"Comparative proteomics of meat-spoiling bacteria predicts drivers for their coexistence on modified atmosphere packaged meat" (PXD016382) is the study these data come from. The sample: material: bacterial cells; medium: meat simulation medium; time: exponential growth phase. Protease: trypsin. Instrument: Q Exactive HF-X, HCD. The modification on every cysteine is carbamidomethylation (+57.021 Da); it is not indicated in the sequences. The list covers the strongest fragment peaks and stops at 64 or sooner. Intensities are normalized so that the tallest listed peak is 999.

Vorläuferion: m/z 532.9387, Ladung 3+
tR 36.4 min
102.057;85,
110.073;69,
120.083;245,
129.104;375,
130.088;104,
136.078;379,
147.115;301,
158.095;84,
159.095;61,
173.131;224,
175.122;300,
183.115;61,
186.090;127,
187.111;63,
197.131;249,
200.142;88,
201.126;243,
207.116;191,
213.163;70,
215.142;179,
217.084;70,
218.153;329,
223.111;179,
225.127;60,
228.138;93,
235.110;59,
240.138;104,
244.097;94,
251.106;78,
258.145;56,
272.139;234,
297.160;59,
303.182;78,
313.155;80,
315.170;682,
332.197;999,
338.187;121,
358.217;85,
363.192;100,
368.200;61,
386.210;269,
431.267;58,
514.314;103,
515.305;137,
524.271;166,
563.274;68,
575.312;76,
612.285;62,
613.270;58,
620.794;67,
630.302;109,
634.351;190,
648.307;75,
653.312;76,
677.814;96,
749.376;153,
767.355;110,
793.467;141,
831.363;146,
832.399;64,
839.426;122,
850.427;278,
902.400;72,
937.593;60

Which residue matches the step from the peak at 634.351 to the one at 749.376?
The residue matching the gap of 115.025 is aspartate (D), residue mass 115.027.

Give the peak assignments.
102.06 [a1] | 120.08 [immonium F] | 129.10 [y1-H2O] | 130.09 [y1-NH3] | 147.12 [y1] | 240.14 [b2-H2O] | 258.15 [b2] | 363.19 [y3] | 630.30 [b5-H2O] | 634.35 [y6] | 648.31 [b5] | 749.38 [y7] | 850.43 [y8]

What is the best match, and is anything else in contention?
EKDQFVTDGTLSEK
Match probability: 98%